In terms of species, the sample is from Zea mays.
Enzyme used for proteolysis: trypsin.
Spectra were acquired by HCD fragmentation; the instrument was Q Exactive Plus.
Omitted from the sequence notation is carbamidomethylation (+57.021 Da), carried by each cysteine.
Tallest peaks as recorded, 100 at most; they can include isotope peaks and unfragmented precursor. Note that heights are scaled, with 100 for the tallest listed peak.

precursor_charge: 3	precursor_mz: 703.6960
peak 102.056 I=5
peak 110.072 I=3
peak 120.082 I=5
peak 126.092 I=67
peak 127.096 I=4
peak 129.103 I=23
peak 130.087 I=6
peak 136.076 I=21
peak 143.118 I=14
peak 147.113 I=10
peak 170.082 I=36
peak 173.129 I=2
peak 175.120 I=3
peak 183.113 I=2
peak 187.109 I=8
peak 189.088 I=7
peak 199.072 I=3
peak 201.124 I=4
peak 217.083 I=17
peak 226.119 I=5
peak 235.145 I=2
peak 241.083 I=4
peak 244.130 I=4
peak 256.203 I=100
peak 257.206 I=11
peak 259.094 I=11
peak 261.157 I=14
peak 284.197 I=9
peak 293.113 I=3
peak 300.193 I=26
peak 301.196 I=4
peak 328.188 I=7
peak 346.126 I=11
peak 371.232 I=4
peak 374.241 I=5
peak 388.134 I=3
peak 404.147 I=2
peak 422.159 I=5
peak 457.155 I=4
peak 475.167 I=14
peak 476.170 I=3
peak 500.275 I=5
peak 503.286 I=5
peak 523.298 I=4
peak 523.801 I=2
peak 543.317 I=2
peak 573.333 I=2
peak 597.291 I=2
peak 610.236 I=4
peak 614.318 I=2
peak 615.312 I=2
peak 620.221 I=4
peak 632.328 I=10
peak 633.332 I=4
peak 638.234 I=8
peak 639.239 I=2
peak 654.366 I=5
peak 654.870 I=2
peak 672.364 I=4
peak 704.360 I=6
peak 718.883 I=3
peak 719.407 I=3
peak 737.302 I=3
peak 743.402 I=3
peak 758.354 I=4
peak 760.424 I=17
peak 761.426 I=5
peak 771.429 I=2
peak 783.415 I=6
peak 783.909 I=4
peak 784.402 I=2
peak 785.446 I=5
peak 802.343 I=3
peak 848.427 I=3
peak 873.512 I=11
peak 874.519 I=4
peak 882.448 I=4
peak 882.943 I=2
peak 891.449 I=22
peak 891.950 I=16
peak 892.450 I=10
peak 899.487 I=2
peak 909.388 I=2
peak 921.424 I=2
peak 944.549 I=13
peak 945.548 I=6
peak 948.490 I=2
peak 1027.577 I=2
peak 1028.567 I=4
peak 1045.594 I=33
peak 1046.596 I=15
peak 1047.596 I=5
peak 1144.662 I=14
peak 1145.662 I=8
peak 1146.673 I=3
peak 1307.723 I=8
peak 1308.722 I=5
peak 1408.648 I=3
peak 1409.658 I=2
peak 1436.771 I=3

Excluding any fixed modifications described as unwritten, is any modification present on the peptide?
Yes, the peptide has malonylation on K1.

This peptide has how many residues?
It has 17 residues.

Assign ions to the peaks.
m/z 147.11: y(1) +K
m/z 261.16: y(2) +N
m/z 374.24: y(3) +I
m/z 503.29: y(4) +E
m/z 632.33: y(5) +E
m/z 760.42: y(6) +K
m/z 873.51: y(7) +I
m/z 944.55: y(8) +A
m/z 1045.59: y(9) +T
m/z 523.30: y(9)(2+)
m/z 1144.66: y(10) +V
m/z 1307.72: y(11) +Y
m/z 654.37: y(11)(2+)
m/z 1436.77: y(12) +E
m/z 718.88: y(12)(2+)
m/z 783.42: y(13)(2+) +E
m/z 891.45: y(15)(2+) +SE
m/z 328.19: b(2) +K[Malonyl]I
m/z 802.34: b(6)
m/z 129.10: y(1)-H2O
m/z 130.09: y(1)-NH3
m/z 244.13: y(2)-NH3
m/z 614.32: y(5)-H2O
m/z 743.40: y(6)-NH3
m/z 1027.58: y(9)-H2O
m/z 1028.57: y(9)-NH3
m/z 882.45: y(15)-H2O(2+)
m/z 187.11: a(1)
m/z 300.19: a(2)
m/z 346.13: SEE internal
m/z 371.23: IKE internal
m/z 388.13: EEE internal
m/z 404.15: EEY-H2O internal
m/z 422.16: EEY internal
m/z 475.17: SEEE internal
m/z 500.28: IKEE internal
m/z 102.06: immonium E
m/z 136.08: immonium Y
m/z 301.20: a(2) M+1
m/z 476.17: SEEE internal M+1
m/z 523.80: y(9)(2+) M+1
m/z 633.33: y(5) M+1
m/z 654.87: y(11)(2+) M+1
m/z 761.43: y(6) M+1
m/z 783.91: y(13)(2+) M+1
m/z 784.40: y(13)(2+) M+2
m/z 874.52: y(7) M+1
m/z 882.94: y(15)-H2O(2+) M+1
m/z 891.95: y(15)(2+) M+1
m/z 892.45: y(15)(2+) M+2
m/z 945.55: y(8) M+1
m/z 1046.60: y(9) M+1
m/z 1047.60: y(9) M+2
m/z 1145.66: y(10) M+1
m/z 1146.67: y(10) M+2
m/z 1308.72: y(11) M+1

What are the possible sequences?
K[Malonyl]ISEEEYVTAIKEEINK (confidence 0.99)

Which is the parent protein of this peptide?
5-methyltetrahydropteroyltriglutamate--homocysteine S-methyltransferase (Zm00014a_037403, A0A317Y088), residues 491 to 507 (other genes whose proteins hold it: 3).

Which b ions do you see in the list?
b2 and b6.